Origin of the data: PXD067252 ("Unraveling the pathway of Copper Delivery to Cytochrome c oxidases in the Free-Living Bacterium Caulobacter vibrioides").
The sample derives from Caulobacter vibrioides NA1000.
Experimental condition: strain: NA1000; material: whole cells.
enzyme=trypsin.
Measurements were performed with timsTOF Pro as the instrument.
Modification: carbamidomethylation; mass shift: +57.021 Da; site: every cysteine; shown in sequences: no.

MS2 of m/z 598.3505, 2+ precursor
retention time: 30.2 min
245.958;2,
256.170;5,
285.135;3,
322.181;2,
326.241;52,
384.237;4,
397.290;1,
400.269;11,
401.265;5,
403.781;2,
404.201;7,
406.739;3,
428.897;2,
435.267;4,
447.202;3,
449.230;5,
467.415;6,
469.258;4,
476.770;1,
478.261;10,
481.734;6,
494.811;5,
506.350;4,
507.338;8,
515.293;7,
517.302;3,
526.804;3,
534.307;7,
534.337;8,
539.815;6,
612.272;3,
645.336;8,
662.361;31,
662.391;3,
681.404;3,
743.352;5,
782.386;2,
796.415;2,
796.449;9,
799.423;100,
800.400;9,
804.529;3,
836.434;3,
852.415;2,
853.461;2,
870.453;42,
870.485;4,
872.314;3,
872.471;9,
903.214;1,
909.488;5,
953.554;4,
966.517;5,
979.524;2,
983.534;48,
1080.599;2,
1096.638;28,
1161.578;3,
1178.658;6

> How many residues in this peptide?
10 amino acid residues.

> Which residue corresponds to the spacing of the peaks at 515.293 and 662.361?
Observed difference: 147.068. Matching residue: phenylalanine (F). Residue mass: 147.068.

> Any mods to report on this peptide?
No reportable modification.

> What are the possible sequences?
1. VLLAHFDRPK - very strong, 99%

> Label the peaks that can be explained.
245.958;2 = unknown,
256.170;5 = unknown,
285.135;3 = HF internal,
322.181;2 = unknown,
326.241;52 = b3,
384.237;4 = unknown,
397.290;1 = unknown,
400.269;11 = y3,
401.265;5 = unknown,
403.781;2 = unknown,
404.201;7 = unknown,
406.739;3 = unknown,
428.897;2 = unknown,
435.267;4 = LLAH internal,
447.202;3 = unknown,
449.230;5 = unknown,
467.415;6 = unknown,
469.258;4 = unknown,
476.770;1 = b8++,
478.261;10 = unknown,
481.734;6 = unknown,
494.811;5 = unknown,
506.350;4 = unknown,
507.338;8 = unknown,
515.293;7 = y4,
517.302;3 = unknown,
526.804;3 = unknown,
534.307;7 = unknown,
534.337;8 = b5,
539.815;6 = y9-H2O++,
612.272;3 = unknown,
645.336;8 = y5-NH3,
662.361;31 = y5,
662.391;3 = unknown,
681.404;3 = b6,
743.352;5 = unknown,
782.386;2 = y6-NH3,
796.415;2 = unknown,
796.449;9 = b7,
799.423;100 = y6,
800.400;9 = unknown,
804.529;3 = unknown,
836.434;3 = unknown,
852.415;2 = unknown,
853.461;2 = unknown,
870.453;42 = y7,
870.485;4 = unknown,
872.314;3 = unknown,
872.471;9 = unknown,
903.214;1 = unknown,
909.488;5 = unknown,
953.554;4 = unknown,
966.517;5 = y8-NH3,
979.524;2 = unknown,
983.534;48 = y8,
1080.599;2 = unknown,
1096.638;28 = y9,
1161.578;3 = unknown,
1178.658;6 = unknown